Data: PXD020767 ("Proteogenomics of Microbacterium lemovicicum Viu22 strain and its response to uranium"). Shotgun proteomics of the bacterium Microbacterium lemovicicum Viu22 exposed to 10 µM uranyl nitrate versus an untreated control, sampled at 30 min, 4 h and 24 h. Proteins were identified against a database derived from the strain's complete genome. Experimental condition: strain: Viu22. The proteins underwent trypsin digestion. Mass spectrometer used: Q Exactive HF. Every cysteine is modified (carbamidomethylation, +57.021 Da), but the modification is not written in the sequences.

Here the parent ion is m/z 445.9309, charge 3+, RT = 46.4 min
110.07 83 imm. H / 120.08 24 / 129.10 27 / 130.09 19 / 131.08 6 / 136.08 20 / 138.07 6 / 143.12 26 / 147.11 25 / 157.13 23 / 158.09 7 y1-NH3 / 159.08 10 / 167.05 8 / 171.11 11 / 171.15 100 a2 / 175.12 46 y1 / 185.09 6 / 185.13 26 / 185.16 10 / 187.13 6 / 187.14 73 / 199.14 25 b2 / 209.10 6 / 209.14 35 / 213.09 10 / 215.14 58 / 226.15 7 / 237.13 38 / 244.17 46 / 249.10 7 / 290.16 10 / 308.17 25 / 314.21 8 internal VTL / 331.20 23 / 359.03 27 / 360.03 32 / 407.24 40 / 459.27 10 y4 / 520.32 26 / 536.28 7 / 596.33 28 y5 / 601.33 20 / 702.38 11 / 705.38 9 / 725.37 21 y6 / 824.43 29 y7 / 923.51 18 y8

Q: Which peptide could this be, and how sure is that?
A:
  VVTLVVEHAVNR 0.98
Another precursor seems to contribute: HVAVLLTGNVSPK (3+), giving y1 147.11, b2 237.13, y2 244.17, b3 308.17, y3 331.20, b4 407.24, b5 520.32, y6 601.33, y7 702.38